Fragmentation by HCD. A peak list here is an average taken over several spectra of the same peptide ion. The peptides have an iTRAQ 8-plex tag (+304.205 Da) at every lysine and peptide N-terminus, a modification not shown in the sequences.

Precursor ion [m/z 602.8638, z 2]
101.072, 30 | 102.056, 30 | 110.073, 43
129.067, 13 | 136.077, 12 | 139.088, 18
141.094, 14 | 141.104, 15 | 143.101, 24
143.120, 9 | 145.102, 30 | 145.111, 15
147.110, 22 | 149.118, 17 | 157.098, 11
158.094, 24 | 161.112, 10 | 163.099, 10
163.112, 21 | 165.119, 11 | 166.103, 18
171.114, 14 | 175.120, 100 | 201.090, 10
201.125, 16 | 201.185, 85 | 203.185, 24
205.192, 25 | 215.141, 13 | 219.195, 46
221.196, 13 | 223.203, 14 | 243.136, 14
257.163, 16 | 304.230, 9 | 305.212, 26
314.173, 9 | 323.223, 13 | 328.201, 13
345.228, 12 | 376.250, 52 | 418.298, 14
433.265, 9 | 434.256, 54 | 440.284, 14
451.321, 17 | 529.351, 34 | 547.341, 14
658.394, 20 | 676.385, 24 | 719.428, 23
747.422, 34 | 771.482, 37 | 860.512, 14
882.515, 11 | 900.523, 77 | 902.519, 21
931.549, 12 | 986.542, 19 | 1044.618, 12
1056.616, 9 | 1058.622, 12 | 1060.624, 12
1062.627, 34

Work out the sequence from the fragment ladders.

The neutral mass calculated from the precursor m/z 602.8638 and charge 2+ is 1203.713 Da.

y ions: C-terminus first, starting mass water plus a proton (19.018):
y1 175.120: +156.102 = R
y3 345.228: +170.108 = possibly A + V, or G + L/I
y5 529.351: +184.123 = possibly A + L/I
y6 658.394: +129.043 = E
y7 771.482: +113.088 = L/I
From the end of the y ladder to the whole peptide (MH+): 433.24 = E with the terminal +304.21

With a proton (1.007) as the starting point, the b ladder from the N-terminus reads:
b1 434.256: +433.249 = E with the terminal +304.21
b2 547.341: +113.085 = L/I
b3 676.385: +129.044 = E
b4 747.422: +71.037 = A
b5 860.512: +113.090 = L/I
b6 931.549: +71.037 = A
The gap from the last b ion to the whole peptide (MH+, less water) is 255.16, which corresponds to possibly R + V

Across the two ladders, b 931.549 to the complement of y 175.120: 99.06 = V

Spectrum assigned to EIEAIAVR (calc. 1203.713 Da). Telling L from I takes more than these masses.

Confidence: 99%
Peak identities:
102.056  immonium E
158.094  y1-NH3
175.120  y1
257.163  y2-NH3
305.212  whole tag
314.173  IEA internal
328.201  y3-NH3
345.228  y3
434.256  b1
529.351  y5
547.341  b2
658.394  y6
676.385  b3
719.428  a4
747.422  b4
771.482  y7
860.512  b5
931.549  b6